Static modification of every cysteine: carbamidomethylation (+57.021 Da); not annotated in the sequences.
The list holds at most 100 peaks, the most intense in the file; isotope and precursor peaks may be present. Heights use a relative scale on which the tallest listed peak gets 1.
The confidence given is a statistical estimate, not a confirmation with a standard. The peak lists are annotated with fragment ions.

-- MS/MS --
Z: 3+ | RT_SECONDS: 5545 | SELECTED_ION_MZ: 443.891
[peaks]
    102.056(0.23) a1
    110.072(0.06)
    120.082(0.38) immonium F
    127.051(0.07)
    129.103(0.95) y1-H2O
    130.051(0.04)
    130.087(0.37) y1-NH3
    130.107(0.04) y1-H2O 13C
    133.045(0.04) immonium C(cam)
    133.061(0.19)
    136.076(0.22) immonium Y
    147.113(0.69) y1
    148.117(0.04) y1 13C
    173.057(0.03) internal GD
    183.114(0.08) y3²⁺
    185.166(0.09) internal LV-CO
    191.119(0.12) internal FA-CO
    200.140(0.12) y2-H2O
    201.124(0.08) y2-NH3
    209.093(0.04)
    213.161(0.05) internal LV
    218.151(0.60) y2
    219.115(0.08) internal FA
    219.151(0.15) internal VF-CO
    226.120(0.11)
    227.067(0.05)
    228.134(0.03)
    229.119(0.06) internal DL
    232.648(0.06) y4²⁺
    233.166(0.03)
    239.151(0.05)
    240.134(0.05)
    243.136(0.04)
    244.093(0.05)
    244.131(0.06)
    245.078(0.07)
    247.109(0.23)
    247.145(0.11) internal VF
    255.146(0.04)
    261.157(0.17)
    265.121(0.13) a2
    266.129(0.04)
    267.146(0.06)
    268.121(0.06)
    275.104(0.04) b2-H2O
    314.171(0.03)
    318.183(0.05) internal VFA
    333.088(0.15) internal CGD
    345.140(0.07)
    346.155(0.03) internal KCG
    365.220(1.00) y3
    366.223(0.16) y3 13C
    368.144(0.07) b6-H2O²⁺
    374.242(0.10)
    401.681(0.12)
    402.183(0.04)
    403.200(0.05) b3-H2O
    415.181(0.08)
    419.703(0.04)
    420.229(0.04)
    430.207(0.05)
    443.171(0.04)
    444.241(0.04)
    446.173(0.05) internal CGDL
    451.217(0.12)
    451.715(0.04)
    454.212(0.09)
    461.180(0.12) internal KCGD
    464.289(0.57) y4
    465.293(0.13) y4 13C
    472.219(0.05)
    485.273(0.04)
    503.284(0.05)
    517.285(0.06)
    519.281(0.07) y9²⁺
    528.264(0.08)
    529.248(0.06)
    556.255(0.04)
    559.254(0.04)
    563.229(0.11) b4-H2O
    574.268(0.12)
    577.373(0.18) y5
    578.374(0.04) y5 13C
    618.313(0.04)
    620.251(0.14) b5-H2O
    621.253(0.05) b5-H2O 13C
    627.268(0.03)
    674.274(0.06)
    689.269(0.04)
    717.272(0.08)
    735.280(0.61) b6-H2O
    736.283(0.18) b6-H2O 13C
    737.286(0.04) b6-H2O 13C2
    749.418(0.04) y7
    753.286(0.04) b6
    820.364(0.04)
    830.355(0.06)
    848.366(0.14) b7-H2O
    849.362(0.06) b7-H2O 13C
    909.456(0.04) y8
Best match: EYKCGDLVFAK
How sure: very strong
Alternatives: none close
PTMs: only the fixed ones
Chemical formula: C60H92N14O18S
Explained intensity: 73%
Species: Homo sapiens
Stretches of unproven order: E1-Y2, G5-D6

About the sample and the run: The sample originates from Homo sapiens. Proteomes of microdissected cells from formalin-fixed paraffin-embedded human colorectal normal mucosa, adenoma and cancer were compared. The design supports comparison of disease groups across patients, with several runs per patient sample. The sample: material: colorectal tissue, microdissected cells (FFPE); clinical group: adenoma. Peptides were produced with trypsin as the protease. The experiment used HCD for fragmentation.